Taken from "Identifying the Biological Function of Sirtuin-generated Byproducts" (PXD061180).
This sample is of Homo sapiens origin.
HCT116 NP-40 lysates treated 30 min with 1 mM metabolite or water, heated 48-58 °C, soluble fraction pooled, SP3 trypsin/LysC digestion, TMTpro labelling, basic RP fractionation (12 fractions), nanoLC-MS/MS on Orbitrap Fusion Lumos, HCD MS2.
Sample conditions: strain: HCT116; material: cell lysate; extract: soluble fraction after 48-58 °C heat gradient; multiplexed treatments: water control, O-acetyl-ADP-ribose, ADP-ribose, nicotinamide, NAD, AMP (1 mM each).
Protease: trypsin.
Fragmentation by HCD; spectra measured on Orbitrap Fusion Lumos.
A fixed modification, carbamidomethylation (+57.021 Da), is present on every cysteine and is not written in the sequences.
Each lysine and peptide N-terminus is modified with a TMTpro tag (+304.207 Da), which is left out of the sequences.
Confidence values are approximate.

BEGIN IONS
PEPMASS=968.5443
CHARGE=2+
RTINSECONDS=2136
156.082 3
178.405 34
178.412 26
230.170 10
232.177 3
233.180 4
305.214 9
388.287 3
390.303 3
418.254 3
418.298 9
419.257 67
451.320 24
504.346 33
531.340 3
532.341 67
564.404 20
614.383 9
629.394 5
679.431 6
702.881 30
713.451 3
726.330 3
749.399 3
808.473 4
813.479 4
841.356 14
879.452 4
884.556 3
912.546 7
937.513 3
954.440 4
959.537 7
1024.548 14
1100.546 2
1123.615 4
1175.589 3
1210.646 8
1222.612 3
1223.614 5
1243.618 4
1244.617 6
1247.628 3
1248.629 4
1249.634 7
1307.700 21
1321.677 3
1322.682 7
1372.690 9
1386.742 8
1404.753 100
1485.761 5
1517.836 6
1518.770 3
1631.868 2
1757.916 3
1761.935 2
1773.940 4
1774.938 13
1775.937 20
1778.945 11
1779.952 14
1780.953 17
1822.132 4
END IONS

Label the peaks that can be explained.
451.320 [y1], 564.404 [y2], 679.431 [y3], 808.473 [y4], 937.513 [y5], 1024.548 [y6], 1123.615 [y7], 1210.646 [y8], 1307.700 [y9], 1404.753 [y10], 702.881 [y10^2], 1517.836 [y11], 419.257 [b1], 532.341 [b2], 629.394 [b3], 813.479 [b5], 912.546 [b6], 1372.690 [b10], 1485.761 [b11], 1386.742 [y10-H2O], 504.346 [a2], 884.556 [a6], 959.537 [precursor-H2O^2], 305.214 [cleaved tag]

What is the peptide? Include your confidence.
1. NIPPSVSEEDLK: 99%

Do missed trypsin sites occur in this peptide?
No missed cleavages.

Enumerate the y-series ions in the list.
y1, y2, y3, y4, y5, y6, y7, y8, y9, y10 and y11.

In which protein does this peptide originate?
Polypyrimidine tract-binding protein 1 (PTBP1, P26599), residues 486 to 497.

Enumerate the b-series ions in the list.
b1, b2, b3, b5, b6, b10 and b11.